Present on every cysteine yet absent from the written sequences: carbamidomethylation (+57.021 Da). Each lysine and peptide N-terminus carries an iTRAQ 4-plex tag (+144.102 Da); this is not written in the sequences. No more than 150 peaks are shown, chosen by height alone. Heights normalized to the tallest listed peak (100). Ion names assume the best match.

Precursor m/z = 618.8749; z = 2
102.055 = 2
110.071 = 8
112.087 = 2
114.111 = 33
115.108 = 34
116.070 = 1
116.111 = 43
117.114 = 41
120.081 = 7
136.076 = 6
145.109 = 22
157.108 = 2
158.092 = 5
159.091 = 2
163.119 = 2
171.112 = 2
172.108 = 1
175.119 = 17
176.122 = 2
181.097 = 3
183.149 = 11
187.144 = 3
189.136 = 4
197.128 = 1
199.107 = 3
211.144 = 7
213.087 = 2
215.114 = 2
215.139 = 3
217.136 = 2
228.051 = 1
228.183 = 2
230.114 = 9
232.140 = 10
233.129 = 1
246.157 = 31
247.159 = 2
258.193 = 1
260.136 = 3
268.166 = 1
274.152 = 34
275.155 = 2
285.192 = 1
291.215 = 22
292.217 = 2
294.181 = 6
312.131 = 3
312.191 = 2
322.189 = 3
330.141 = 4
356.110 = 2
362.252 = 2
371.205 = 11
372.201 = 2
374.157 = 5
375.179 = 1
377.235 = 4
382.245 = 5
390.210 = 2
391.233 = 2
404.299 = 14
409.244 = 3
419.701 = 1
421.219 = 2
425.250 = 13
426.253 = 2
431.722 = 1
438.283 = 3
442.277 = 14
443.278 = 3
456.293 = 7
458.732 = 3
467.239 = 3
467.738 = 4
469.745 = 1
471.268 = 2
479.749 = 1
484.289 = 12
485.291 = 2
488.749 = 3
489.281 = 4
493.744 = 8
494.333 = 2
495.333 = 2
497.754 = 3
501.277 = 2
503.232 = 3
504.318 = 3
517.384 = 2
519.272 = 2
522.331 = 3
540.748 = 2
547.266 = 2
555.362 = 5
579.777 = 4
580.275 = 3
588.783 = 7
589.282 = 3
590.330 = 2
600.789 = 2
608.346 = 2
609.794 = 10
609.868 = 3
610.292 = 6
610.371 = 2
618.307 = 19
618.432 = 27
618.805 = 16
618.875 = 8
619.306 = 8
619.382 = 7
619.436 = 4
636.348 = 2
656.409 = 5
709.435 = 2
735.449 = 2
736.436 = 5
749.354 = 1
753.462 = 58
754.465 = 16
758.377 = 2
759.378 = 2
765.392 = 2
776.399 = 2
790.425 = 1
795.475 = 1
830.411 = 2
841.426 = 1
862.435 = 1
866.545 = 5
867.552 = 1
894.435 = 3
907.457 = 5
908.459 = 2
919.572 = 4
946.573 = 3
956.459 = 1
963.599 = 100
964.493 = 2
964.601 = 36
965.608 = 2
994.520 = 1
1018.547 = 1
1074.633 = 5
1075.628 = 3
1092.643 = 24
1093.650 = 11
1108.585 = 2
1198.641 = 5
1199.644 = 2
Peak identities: 175.119 y1 +R, 232.140 y2 +G, 442.277 y4 +PL, 555.362 y5 +L, 656.409 y6 +T, 753.462 y7 +P, 377.235 y7^2, 866.545 y8 +L, 963.599 y9 +P, 274.152 b1 +E, 371.205 b2 +P, 484.289 b3 +L, 795.475 b6 +PTL, 157.108 y1-18, 158.092 y1-17, 215.114 y2-17, 425.250 y4-17, 735.449 y7-18, 736.436 y7-17, 946.573 y9-17, 246.157 a1, 456.293 a3, 609.868 prec-18^2, 618.875 prec^2, 171.112 internal LG, 181.097 internal PT-18, 183.149 internal PL-28, 187.144 internal TL-28, 197.128 internal TL-18, 199.107 internal PT, 211.144 internal PL, 215.139 internal TL, 268.166 internal PLG, 294.181 internal LPT-18, 312.191 internal LPT, 409.244 internal PLPT, 522.331 internal PLPTL, 619.382 internal PLPTLP, 102.055 E immonium, 112.087 R-17 immonium, 145.109 cleaved tag, 114.111 reporter ion, 115.108 reporter ion, 116.111 reporter ion, 117.114 reporter ion, 176.122 y1 13C, 247.159 a1 13C, 275.155 b1 13C, 426.253 y4-17 13C, 443.278 y4 13C, 485.291 b3 13C, 610.371 prec-18^2 13C, 754.465 y7 13C, 867.552 y8 13C, 964.601 y9 13C, 965.608 y9 13C2
Hits: {"EPLPTLPLGR": "confident, 99%"}
Modified residues: only the fixed ones; Explained intensity: 63%; Bonds covered: 8 of 9; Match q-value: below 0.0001; From protein: Serine protease HTRA2, mitochondrial (Htra2, Q9JIY5); Neutral mass: 1235.735 Da; Order taken from the database: P7-L8

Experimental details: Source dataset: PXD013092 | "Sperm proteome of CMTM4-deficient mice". The origin of the sample is Mus musculus. Sample conditions: material: sperm; itraq mix: Cmtm4 knockout and wild type. Digest: trypsin. Instrument of acquisition: Q Exactive.